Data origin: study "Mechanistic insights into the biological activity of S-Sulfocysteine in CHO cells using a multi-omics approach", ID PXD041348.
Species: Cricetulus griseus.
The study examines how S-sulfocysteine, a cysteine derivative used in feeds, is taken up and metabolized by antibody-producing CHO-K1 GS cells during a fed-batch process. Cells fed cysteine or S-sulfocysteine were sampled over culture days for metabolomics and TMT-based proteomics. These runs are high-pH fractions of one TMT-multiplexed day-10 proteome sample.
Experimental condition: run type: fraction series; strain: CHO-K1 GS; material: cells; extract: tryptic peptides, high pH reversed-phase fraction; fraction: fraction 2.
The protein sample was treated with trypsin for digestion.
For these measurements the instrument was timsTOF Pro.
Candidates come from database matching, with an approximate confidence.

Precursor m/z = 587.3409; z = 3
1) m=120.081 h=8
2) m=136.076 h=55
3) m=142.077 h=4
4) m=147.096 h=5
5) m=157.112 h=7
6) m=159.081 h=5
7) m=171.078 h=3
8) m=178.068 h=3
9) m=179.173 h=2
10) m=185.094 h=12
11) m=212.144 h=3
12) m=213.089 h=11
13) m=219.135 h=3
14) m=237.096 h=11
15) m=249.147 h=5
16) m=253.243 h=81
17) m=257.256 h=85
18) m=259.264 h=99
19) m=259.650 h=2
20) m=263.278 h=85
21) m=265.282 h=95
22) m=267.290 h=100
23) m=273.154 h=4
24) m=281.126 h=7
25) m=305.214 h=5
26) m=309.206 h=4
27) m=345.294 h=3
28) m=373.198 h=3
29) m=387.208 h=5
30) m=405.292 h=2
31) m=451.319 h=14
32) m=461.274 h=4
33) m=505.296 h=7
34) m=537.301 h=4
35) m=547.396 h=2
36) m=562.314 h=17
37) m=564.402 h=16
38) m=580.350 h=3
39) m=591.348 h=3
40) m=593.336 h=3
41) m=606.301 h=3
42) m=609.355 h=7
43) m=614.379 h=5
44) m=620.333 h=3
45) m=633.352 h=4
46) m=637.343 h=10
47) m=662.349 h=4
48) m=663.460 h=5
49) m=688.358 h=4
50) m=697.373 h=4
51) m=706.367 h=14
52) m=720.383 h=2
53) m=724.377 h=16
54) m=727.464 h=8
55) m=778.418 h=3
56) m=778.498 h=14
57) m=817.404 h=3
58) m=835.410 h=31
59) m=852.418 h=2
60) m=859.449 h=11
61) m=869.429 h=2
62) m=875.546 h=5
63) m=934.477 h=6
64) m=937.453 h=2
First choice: (+304.21)-AEGASDVVLYK(+304.21) (almost certain, 99%)
Chemical formula: C67[13C]14H132N14[15N]4O24
Mass error: -0.2 ppm
Cleavages seen: 9 of 10
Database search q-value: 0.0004
Measured neutral mass: 1759.001 Da
Residues the ladder does not order: A1-E2
Peak annotations: 451.319 (y(1)+ +K(+304.21)); 614.379 (y(2)+ +Y); 727.464 (y(3)+ +L); 505.296 (b(2)+ +(+304.21)-AE); 562.314 (b(3)+ +G); 633.352 (b(4)+ +A); 720.383 (b(5)+ +S); 835.410 (b(6)+ +D); 934.477 (b(7)+ +V); 817.404 (b(6)-H2O+); 136.076 (imm. Y); 305.214 (cleaved tag)
Probably mixed in: (+304.21)-SSGTSYPDVLK(+304.21) (3+), giving 564.402 (y(2)+); 637.343 (b(4)+); 724.377 (b(5)+); 778.498 (y(4)+); 875.546 (y(5)+)